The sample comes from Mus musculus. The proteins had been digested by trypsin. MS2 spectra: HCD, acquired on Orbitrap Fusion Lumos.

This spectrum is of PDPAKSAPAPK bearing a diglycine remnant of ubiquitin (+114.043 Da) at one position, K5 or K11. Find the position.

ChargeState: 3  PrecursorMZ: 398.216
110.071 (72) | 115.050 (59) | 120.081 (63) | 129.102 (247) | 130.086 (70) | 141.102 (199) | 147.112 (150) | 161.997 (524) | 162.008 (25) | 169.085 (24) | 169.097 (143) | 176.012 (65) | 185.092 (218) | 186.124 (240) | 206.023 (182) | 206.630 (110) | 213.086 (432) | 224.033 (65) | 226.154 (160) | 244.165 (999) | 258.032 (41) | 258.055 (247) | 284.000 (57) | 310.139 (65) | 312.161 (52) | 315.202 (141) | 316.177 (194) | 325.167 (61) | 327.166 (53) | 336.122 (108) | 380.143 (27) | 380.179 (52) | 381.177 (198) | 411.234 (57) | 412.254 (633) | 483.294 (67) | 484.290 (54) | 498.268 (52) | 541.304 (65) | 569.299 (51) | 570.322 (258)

The modification is assigned to K5: PDPAK[GG]SAPAPK. It is K5, and not K11, that fits y2 at 244.165, y4 at 412.254 and y6 at 570.322.

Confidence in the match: 0.99
Ion assignments:
ion	m/z
y1-H2O	129.102
y1-NH3	130.086
int PA-CO	141.102
y1	147.112
int PA	169.097
a2	185.092
y4(2+)	206.630
b2	213.086
y2-H2O	226.154
y2	244.165
b3	310.139
b5(2+)	312.161
y3	315.202
int SAPA	327.166
b4	381.177
int PAK[GG]	411.234
y4	412.254
y5	483.294
int PAK[GG]S	498.268
int PAK[GG]SA	569.299
y6	570.322